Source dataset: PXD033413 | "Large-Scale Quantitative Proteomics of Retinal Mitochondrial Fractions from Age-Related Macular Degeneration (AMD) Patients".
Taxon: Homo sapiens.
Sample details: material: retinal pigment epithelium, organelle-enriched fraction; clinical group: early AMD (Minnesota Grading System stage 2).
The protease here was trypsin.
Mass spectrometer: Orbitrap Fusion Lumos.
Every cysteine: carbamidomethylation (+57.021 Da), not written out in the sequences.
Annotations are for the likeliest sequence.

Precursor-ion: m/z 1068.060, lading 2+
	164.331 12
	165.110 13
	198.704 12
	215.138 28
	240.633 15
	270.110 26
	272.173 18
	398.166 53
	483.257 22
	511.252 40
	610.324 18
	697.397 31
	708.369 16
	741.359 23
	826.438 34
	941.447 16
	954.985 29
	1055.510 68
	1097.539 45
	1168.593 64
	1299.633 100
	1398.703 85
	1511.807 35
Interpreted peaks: y2 +PR = 272.173, y7 = 697.397, y8 +E = 826.438, y10 +ND = 1055.510, y11 +I = 1168.593, y12 +M = 1299.633, y13 +V = 1398.703, y18 2+ = 954.985, internal PGD = 270.110, internal PGDQ = 398.166, internal PGDQI = 511.252
Proposed peptides:
#1 LIPGDQIVMINDEPVSAAPR [90%]
Mods: none
Monoisotopic mass: 2134.1092 Da
Share of listed intensity explained: 68%
Bonds covered: 8 of 19
Protein: FERM and PDZ domain-containing protein 4 (FRMPD4, Q14CM0)
Residues: 114-133
Order not shown by the fragments: P3-I7, N11-D12, P14-A18, P19-R20